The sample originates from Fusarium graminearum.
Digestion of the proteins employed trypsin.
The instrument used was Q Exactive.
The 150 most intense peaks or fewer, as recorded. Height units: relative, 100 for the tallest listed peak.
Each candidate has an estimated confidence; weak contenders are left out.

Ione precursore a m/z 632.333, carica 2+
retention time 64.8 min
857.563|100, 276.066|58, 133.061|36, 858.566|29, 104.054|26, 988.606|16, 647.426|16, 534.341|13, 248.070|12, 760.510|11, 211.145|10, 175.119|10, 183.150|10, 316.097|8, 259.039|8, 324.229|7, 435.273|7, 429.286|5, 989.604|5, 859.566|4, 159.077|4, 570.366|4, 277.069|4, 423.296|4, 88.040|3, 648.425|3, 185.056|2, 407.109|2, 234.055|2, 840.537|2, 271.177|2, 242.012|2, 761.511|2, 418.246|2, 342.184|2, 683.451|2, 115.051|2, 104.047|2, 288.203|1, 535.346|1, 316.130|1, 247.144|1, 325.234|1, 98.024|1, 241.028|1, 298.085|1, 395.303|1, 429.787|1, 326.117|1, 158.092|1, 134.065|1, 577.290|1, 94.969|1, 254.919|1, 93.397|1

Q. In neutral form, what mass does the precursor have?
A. 1262.651 Da, obtained as 2 × (m/z − 1.00728).

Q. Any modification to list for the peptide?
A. Yes, record carbamidomethylation on C2.

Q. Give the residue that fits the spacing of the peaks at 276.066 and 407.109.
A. A difference of 131.043 is observed; it matches methionine (M), residue mass 131.040.

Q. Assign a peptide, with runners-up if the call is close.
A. DC[+57.0215]MPLIVFIR
Estimated probability: 99%

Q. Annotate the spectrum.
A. a(1)+ at 88.040, imm M at 104.054, y(1)-NH3+ at 158.092, y(1)+ at 175.119, int PL-CO at 183.150, int PL at 211.145, int VF at 247.144, a(2)+ at 248.070, y(2)-NH3+ at 271.177, b(2)+ at 276.066, b(2)+ M+1 at 277.069, y(2)+ at 288.203, int PLI at 324.229, int PLI M+1 at 325.234, int MPL at 342.184, b(3)+ at 407.109, y(3)-NH3+ at 418.246, int PLIV at 423.296, y(7)++ at 429.286, y(7)++ M+1 at 429.787, y(3)+ at 435.273, y(4)+ at 534.341, y(4)+ M+1 at 535.346, int PLIVF at 570.366, y(5)+ at 647.426, y(5)+ M+1 at 648.425, int PLIVFI at 683.451, y(6)+ at 760.510, y(6)+ M+1 at 761.511, y(7)-NH3+ at 840.537, y(7)+ at 857.563, y(7)+ M+1 at 858.566, y(7)+ M+2 at 859.566, y(8)+ at 988.606, y(8)+ M+1 at 989.604

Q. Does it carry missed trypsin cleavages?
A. Zero.

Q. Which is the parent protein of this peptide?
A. 40S ribosomal protein S4 (FUG_LOCUS55317, A0A4E9D9E9, Gibberella zeae), residues 680 to 689.

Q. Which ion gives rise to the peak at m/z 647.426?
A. Ion y(5)+ is the peak at m/z 647.426: the last 5 residues (IVFIR), charge 1+.

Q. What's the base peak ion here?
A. mz=857.563; ion=y(7)+; description=the last 7 residues (PLIVFIR), charge 1+